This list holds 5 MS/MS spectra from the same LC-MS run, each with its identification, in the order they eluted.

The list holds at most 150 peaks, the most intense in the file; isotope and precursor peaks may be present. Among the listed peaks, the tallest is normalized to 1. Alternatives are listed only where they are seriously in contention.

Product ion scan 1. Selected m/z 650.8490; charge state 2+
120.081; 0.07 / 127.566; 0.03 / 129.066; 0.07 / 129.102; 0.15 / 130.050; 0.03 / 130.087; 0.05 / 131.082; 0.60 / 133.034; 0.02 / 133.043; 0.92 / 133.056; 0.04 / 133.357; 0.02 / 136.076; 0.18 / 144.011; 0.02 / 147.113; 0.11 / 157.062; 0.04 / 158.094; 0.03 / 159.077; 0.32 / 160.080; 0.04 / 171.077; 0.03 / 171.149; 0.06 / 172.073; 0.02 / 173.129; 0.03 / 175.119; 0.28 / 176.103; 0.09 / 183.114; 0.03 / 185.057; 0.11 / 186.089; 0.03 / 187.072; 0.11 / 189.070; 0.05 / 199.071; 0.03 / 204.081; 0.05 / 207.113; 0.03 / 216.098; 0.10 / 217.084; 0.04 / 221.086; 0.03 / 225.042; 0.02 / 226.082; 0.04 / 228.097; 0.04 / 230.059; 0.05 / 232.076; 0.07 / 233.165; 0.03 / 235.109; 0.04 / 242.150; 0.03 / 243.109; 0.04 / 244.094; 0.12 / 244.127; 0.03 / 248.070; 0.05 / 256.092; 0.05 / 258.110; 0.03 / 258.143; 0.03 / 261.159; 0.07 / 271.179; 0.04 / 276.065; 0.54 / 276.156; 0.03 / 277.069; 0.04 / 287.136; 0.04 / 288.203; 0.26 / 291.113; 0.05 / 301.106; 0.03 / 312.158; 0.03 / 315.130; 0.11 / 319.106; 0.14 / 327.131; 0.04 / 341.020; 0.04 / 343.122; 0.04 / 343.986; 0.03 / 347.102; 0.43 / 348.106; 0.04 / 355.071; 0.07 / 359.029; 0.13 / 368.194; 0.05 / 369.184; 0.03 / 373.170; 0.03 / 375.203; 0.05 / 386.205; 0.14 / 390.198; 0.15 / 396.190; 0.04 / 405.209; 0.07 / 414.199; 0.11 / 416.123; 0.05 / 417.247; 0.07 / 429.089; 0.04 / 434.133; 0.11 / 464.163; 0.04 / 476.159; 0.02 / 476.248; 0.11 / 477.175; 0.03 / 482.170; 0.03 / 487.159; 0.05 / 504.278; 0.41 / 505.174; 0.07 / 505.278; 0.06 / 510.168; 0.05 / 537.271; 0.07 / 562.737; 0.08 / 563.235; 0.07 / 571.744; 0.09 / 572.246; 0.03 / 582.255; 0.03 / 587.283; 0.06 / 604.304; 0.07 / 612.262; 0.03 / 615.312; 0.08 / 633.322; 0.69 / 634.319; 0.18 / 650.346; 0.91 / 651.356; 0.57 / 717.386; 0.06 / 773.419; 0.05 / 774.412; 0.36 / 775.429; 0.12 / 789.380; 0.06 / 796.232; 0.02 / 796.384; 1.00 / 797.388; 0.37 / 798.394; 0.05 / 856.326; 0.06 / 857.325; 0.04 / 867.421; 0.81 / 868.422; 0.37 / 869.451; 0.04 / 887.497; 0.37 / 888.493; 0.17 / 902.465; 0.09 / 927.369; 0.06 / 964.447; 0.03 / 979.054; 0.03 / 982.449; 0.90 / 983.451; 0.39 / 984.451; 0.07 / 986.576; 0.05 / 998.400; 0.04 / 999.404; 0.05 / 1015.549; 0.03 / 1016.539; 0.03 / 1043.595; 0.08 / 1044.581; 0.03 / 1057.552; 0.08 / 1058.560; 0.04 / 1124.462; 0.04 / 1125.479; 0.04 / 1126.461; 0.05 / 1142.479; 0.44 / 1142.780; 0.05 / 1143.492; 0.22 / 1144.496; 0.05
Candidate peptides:
* AGEGVIGLQAGSNK	fairly high, 90%
Ions assigned: 147.11 y1, 261.16 y2, 405.21 y4, 476.25 y5, 604.30 y6, 717.39 y7, 774.41 y8, 887.50 y9, 986.58 y10, 1043.60 y11, 129.07 b2, 258.11 b3, 315.13 b4, 414.20 b5, 129.10 y1-H2O, 130.09 y1-NH3, 244.13 y2-NH3, 587.28 y6-NH3, 396.19 b5-H2O, 287.14 a4, 386.21 a5, 888.49 y9 iso1

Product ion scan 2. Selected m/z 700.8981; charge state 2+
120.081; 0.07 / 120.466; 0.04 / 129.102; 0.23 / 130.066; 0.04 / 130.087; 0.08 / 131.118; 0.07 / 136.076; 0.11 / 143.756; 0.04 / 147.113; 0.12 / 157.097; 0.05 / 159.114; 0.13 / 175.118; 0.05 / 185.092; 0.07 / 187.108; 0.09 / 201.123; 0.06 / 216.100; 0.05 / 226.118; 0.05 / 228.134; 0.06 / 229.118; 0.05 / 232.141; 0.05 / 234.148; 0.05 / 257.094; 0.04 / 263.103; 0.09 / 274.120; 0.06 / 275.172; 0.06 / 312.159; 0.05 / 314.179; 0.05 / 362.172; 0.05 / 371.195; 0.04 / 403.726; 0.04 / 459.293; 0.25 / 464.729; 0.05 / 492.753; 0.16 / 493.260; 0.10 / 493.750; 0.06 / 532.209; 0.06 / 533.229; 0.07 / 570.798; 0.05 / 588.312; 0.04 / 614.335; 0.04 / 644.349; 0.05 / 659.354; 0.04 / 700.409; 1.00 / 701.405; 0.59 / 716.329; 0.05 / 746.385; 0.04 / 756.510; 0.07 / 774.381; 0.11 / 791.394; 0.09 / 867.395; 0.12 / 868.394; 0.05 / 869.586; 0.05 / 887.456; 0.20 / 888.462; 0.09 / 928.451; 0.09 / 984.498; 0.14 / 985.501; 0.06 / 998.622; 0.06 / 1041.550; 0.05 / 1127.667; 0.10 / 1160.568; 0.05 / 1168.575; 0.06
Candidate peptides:
* IC(cam)EEIAIIPSKK	high, 99%
Ions assigned: 147.11 y1, 459.29 y4, 756.51 y7, 869.59 y8, 998.62 y9, 1127.67 y10, 644.35 y11^2, 274.12 b2, 532.21 b4, 716.33 b6, 129.10 y1-H2O, 130.09 y1-NH3

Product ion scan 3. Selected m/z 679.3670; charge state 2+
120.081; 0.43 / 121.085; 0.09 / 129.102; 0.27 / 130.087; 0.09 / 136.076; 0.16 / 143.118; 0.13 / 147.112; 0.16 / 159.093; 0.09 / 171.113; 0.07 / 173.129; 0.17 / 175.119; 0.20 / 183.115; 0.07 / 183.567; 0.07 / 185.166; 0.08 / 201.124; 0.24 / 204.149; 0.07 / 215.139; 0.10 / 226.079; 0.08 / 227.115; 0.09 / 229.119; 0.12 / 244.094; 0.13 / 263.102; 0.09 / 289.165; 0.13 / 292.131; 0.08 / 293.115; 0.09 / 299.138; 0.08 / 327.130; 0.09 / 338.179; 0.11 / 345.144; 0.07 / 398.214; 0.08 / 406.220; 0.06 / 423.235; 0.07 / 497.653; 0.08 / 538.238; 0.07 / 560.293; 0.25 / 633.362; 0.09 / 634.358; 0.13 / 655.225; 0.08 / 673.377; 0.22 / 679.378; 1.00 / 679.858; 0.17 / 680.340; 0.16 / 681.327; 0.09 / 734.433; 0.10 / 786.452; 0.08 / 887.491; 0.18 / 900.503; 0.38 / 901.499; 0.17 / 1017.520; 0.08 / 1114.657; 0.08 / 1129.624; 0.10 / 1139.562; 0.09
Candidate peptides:
* ENTINLIHTFR	high, 99%
Ions assigned: 175.12 y1, 423.24 y3, 560.29 y4, 673.38 y5, 786.45 y6, 900.50 y7, 244.09 b2, 345.14 b3, 226.08 b2-H2O, 327.13 b3-H2O, 120.08 imm(F), 121.09 imm(F) iso1, 901.50 y7 iso1

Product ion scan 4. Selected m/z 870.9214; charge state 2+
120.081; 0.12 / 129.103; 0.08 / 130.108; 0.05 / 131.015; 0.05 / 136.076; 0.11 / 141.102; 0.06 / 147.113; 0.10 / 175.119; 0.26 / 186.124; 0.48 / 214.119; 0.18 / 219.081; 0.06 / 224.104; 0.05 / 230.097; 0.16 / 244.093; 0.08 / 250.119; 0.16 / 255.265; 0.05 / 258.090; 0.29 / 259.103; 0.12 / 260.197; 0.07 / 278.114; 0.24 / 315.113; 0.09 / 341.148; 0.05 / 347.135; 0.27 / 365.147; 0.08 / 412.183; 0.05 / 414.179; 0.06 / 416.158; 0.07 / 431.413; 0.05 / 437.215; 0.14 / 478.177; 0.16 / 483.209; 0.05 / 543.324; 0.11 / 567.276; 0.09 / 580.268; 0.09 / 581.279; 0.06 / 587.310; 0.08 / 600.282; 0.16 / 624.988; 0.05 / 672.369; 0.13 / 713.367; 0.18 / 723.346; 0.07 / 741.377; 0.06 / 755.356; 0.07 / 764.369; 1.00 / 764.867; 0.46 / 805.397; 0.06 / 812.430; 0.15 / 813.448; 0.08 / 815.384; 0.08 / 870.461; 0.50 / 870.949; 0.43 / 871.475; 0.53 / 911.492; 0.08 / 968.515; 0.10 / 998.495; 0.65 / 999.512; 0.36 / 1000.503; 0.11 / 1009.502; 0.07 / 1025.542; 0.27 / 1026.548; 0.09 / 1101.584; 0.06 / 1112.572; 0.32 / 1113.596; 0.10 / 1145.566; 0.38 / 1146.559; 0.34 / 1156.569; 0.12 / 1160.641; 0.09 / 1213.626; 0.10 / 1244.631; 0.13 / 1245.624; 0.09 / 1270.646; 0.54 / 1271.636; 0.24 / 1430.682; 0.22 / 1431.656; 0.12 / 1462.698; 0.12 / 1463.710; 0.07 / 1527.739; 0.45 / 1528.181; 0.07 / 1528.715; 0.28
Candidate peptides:
* NVPC(cam)GTSGGVVIYFDR	high, 99%
Ions assigned: 175.12 y1, 437.22 y3, 600.28 y4, 713.37 y5, 812.43 y6, 911.49 y7, 968.52 y8, 1025.54 y9, 1112.57 y10, 1213.63 y11, 1270.65 y12, 1430.68 y13, 1527.74 y14, 764.37 y14^2, 214.12 b2, 755.36 y14-H2O^2, 805.40 y15-NH3^2, 186.12 a2, 230.10 internal-PC(cam)-CO, 258.09 internal-PC(cam), 315.11 internal-PC(cam)G, 414.18 internal-VPC(cam)G, 416.16 internal-PC(cam)GT, 120.08 imm(F), 136.08 imm(Y), 764.87 y14^2 iso1, 1026.55 y9 iso1

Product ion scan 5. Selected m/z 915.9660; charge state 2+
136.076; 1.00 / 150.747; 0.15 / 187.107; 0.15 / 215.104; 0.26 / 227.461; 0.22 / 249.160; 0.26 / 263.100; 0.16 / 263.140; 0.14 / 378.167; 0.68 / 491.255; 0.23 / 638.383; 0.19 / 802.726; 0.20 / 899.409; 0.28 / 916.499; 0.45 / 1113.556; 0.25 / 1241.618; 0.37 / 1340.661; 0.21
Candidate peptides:
* DVYIVQTLMETDLYK	fairly high, 90%
Ions assigned: 899.41 y7, 1113.56 y9, 1241.62 y10, 1340.66 y11, 215.10 b2, 378.17 b3, 491.26 b4, 187.11 a2, 263.14 internal-VY, 136.08 imm(Y)

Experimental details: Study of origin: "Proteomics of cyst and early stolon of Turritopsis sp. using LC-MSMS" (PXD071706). Conditions of this sample: organism: Turritopsis sp; material: cyst; treatment: mechanical injury. Protease used: trypsin. The mass spectrometer used was LTQ Orbitrap, with HCD as the fragmentation method.